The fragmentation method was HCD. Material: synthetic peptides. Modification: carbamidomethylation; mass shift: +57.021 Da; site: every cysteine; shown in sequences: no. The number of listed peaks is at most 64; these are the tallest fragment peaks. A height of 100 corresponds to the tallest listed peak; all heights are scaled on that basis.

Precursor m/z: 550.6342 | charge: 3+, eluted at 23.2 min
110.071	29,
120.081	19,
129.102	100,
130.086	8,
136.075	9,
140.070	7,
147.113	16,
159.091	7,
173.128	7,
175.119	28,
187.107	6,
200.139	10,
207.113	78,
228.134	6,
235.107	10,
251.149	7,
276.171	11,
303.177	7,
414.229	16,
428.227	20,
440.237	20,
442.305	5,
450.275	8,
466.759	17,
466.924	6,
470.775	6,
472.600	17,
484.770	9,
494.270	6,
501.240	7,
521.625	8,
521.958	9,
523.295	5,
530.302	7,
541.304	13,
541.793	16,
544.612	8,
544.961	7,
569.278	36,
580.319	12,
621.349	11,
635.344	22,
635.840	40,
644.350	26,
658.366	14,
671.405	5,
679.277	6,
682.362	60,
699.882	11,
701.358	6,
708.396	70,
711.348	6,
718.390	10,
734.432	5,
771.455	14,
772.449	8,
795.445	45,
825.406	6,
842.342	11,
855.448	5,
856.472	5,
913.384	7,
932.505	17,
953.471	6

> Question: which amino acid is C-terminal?
Residue: arginine (R).

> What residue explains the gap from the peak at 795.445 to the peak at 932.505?
The residue matching the gap of 137.060 is histidine (H), residue mass 137.059.

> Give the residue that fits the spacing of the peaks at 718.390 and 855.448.
The interval measures 137.058 and matches histidine (H), residue mass 137.059.

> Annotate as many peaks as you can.
H immonium 110.071
F immonium 120.081
y1 175.119
internal NL-CO 200.139
a2 207.113
internal NL 228.134
b2 235.107
internal LH 251.149
internal FK 276.171
y2 303.177
b7^2 428.227
y3 440.237
y7^2 466.759
y11^3 472.600
b8^2 484.770
y12^3 521.625
y12^3 iso1 521.958
y8^2 523.295
p-NH3^3 544.961
y4 569.278
y9^2 580.319
y10-H2O^2 635.344
y10-NH3^2 635.840
y10^2 644.350
y5 682.362
y11-NH3^2 699.882
b6-NH3 701.358
y11^2 708.396
b6 718.390
y6 795.445
b7 855.448
y7 932.505

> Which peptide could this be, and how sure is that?
  SFKQNLHLIEHQR - 99%